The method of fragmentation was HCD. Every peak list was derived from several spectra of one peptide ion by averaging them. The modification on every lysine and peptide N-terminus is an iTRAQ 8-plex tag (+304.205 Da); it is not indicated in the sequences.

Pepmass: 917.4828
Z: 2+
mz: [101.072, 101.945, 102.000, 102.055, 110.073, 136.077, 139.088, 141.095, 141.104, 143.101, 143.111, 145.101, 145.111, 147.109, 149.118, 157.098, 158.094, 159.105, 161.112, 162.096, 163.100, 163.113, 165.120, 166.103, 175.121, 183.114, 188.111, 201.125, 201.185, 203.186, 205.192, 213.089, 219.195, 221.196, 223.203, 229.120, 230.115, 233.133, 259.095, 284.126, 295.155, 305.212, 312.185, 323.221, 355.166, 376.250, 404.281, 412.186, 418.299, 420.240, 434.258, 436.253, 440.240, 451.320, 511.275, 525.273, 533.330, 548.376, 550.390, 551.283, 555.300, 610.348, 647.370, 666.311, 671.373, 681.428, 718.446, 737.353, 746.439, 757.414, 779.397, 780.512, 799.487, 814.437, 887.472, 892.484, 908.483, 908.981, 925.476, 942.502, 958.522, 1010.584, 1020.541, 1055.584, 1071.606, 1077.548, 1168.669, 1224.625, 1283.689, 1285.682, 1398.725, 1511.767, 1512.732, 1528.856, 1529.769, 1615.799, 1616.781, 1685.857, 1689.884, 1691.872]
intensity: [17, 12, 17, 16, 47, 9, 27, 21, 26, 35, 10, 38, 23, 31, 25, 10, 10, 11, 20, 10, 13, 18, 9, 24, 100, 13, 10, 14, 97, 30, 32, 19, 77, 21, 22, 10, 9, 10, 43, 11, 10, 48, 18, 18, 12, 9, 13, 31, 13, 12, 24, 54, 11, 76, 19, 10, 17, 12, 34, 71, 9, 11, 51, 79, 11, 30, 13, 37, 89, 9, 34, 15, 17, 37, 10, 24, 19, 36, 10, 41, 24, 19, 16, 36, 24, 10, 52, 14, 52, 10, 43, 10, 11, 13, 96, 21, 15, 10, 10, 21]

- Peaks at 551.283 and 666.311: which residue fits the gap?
  Between the peaks lies a gap of 115.028, matching aspartate (D), for which the residue mass is 115.027.

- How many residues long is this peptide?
  13 residues in total.

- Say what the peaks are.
  175.121 y1; 312.185 y2; 440.240 y3; 511.275 y4; 610.348 y5; 757.414 y6; 814.437 y7; 942.502 y8; 1055.584 y9; 1168.669 y10; 1283.689 y11; 1398.725 y12; 436.253 b1; 551.283 b2; 666.311 b3; 779.397 b4; 892.484 b5; 1020.541 b6; 1077.548 b7; 1224.625 b8; 158.094 y1-NH3; 295.155 y2-NH3; 925.476 y8-NH3; 908.483 parent-H2O++; 908.981 parent-NH3++; 101.072 Imm-Q; 110.073 Imm-H; 305.212 intact tag

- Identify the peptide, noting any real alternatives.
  {"MDDLLQGFVAQHR": "99%"}

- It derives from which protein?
  Pyrimidine/purine nucleotide 5'-monophosphate nucleosidase (ppnN, P0ADR8), residues 426 to 438.

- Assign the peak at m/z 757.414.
  That peak, m/z 757.414, is y6: the last 6 residues (FVAQHR), charge 1+.